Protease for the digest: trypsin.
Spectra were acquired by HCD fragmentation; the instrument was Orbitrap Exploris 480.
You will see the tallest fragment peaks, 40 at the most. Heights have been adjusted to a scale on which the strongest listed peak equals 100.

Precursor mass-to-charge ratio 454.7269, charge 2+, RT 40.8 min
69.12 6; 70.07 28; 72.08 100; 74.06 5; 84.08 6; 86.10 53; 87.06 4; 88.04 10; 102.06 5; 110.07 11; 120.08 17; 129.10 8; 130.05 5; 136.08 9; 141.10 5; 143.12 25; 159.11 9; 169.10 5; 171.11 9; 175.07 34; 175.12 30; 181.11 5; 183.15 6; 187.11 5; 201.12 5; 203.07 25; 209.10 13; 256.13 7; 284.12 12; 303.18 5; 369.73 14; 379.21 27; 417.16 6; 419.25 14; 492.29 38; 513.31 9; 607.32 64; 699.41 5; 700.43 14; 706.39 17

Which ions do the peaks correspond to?
175.12: y1 +R
379.21: y3 +GF
492.29: y4 +I
607.32: y5 +D
706.39: y6 +V
203.07: b2 +DS
417.16: b4 +VD
284.12: b3-H2O
88.04: a1
175.07: a2
143.12: int(IG-CO)
159.11: int(SV-CO)
169.10: int(SV-H2O)
171.11: int(IG)
187.11: int(SV)
72.08: immonium V
86.10: immonium L/I
120.08: immonium F

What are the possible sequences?
- DSVDIGFR (prob. 0.99)

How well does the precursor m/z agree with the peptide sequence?
Error -0.8 ppm vs. calculated m/z 454.7272.

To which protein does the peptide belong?
Efflux transporter, RND family, MFP subunit (Pden_2653, A1B5E6), residues 87 to 94.

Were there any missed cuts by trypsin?
No.

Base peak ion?
That's immonium V at m/z 72.08, in other words the immonium ion of valine.